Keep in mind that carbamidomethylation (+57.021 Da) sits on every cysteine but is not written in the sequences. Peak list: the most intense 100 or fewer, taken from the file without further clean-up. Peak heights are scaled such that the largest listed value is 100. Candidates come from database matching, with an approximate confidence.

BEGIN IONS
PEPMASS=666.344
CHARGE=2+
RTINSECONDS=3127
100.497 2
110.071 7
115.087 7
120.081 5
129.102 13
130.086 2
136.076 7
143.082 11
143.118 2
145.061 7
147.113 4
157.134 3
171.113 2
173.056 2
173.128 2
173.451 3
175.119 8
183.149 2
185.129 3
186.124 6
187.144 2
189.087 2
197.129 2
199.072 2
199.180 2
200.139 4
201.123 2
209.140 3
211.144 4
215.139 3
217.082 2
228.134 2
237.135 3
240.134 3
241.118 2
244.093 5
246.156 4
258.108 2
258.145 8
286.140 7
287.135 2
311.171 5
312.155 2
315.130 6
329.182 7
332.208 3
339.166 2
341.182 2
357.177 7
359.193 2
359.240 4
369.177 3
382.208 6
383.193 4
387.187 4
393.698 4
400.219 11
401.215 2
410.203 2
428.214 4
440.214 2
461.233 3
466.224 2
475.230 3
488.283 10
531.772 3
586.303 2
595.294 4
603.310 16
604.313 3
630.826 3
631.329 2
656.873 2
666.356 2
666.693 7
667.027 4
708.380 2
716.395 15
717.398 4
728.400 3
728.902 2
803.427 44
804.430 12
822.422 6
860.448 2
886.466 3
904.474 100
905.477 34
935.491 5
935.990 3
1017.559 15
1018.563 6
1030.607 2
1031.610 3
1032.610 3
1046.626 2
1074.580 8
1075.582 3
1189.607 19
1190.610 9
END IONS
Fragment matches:
y1 +R	175.12
y2 +A	246.16
y3 +I	359.24
y4 +E	488.28
y5 +D	603.31
y6 +L	716.40
y7 +S	803.43
y8 +T	904.47
y9 +I	1017.56
y10 +G	1074.58
y11 +N[+0.9840]	1189.61
y12 2+ +A	630.83
b2 +AA	143.08
b3 +N[+0.9840]	258.11
b4 +G	315.13
b5 +I	428.21
y8-H2O	886.47
y11-H2O 2+	586.30
b5-H2O	410.20
a2	115.09
a4	287.14
a5	400.22
GI-CO internal	143.12
N[+0.9840]G-CO internal	145.06
IA-CO internal	157.13
GI internal	171.11
N[+0.9840]G internal	173.06
SL-CO internal	173.13
IA internal	185.13
IT-CO internal	187.14
TS internal	189.09
IT-H2O internal	197.13
SL internal	201.12
IT internal	215.14
AN[+0.9840]G internal	244.09
N[+0.9840]GI internal	286.14
AN[+0.9840]GI internal	357.18
GITS internal	359.19
N[+0.9840]GIT internal	387.19
y5 13C	604.31
y12 2+ 13C	631.33
y6 13C	717.40
y7 13C	804.43
y8 13C	905.48
y9 13C	1018.56
y10 13C	1075.58
y11 13C	1190.61
Candidate: AAN[+0.9840]GITSLDEIAR
Confidence: 99%
PTMs: deamidation on N3
Chemical formula: C55H94N16O22
Theoretical neutral mass: 1330.6729 Da
Cleavages seen: 12 of 12
Species: Sulfurospirillum multivorans
Precursor neutral mass: 1330.673 Da
Order taken from the database: none

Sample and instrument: Species listed for the study: Sulfurospirillum multivorans and Sulfurospirillum cavolei NBRC 109482. Sample details: material: cells; extract: crude extract, short SDS gel cleanup. Peptides were produced with trypsin as the protease. Mass spectrometer: Orbitrap Fusion. Fragmentation method: HCD.